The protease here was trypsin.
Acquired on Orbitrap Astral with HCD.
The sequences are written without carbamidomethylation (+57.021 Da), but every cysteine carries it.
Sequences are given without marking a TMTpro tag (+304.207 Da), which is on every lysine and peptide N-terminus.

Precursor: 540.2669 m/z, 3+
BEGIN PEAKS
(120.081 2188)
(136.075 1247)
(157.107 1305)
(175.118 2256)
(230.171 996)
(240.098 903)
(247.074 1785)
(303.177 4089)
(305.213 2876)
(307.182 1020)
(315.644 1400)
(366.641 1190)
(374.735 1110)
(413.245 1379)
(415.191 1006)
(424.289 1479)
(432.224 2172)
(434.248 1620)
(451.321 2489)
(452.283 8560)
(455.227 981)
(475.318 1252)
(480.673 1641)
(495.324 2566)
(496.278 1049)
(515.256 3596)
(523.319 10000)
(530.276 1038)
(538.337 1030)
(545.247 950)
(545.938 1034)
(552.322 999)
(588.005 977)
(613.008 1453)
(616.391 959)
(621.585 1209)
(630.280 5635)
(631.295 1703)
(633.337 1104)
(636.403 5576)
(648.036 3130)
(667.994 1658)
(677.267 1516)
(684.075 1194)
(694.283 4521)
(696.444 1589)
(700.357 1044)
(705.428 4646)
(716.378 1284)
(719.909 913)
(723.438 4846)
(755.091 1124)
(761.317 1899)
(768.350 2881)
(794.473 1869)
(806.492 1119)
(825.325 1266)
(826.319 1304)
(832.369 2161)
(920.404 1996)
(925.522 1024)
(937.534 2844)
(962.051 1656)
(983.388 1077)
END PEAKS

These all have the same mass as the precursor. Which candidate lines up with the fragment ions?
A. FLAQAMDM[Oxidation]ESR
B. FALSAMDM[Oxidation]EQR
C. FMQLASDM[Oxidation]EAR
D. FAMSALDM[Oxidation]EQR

FALSAMDM[Oxidation]EQR, option B. Ion matches (b and y): 4 for A, 12 for B, 2 for C and 7 for D.

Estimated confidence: 0.98
What each peak is:
- 523.319: b2+
- 452.283: b1+
- 630.280: y5-CH4SO+
- 636.403: b3+
- 723.438: b4+
- 705.428: b4-H2O+
- 694.283: y5+
- 303.177: y2+
- 515.256: y4-CH4SO+
- 305.213: intact tag
- 495.324: a2+
- 175.118: y1+
- 120.081: F immonium
- 432.224: y3+
- 794.473: b5+
- 247.074: internal MD
- 677.267: y5-NH3+
- 424.289: a1+
- 157.107: y1-H2O+
- 825.325: y6+
- 983.388: y8+
- 925.522: b6+
- 415.191: y3-NH3+